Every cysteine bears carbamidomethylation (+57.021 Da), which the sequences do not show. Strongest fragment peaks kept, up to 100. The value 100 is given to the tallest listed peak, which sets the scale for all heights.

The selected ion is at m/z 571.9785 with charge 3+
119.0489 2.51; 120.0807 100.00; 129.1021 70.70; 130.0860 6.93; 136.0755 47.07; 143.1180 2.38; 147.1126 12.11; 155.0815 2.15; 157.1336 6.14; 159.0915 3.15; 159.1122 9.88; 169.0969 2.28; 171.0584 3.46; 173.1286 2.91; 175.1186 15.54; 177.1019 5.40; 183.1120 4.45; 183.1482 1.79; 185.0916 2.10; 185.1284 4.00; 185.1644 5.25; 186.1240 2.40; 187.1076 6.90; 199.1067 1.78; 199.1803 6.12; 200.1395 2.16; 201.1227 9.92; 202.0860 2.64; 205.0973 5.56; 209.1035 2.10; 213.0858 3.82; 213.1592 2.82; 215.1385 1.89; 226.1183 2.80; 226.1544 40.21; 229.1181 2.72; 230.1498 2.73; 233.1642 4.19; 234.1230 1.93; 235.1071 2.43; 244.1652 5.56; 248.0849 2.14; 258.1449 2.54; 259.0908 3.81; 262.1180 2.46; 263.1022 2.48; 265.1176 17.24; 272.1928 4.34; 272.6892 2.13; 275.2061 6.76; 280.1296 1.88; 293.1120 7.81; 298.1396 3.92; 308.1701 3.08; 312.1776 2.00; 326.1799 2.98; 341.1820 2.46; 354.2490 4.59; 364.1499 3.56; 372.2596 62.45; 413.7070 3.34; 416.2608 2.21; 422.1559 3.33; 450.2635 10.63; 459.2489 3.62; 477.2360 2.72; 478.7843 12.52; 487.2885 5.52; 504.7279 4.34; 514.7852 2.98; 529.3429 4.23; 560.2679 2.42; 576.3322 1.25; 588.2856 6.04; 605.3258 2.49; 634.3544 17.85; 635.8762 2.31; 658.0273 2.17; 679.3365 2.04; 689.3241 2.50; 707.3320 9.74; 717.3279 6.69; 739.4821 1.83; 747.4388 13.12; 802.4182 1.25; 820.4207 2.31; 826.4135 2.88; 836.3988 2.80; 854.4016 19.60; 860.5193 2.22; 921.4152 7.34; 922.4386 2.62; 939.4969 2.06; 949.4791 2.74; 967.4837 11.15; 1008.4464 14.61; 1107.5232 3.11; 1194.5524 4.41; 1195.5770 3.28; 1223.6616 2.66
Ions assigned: imm. F = 120.08; y_1-H2O+ = 129.10; y_1-NH3+ = 130.09; y_1+ = 147.11; a_2+ = 177.10; b_2+ = 205.10; a_3+ = 234.12; b_3+ = 262.12; y_2+ = 275.21; internal DPK = 341.18; y_3-H2O+ = 354.25; internal TDF = 364.15; y_3+ = 372.26; internal TDFL = 477.24; y_4+ = 487.29; b_11-H2O++ = 605.33; y_5+ = 634.35; a_7+ = 679.34; b_7-H2O+ = 689.32; b_7+ = 707.33; y_6+ = 747.44; b_8-H2O+ = 836.40; b_8+ = 854.40; y_7+ = 860.52; a_9+ = 939.50; b_9-H2O+ = 949.48; b_9+ = 967.48; y_10+ = 1223.66
Putative peptide: FGGTKTDFLIFDPKK, probability 99%
Modified residues: none | Chemical formula: C82H124N18O22 | Theoretical neutral mass: 1712.9138 Da | Intensity explained: 50% | Backbone bonds with an ion: 11 of 14 | Taxon: Homo sapiens

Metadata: The sample was sourced from Homo sapiens. Sample details: clinical group: rheumatoid arthritis; material: CD14+ monocytes; method: LC-MS/MS Q Exactive. The sample was digested using trypsin. Precursors were fragmented using HCD.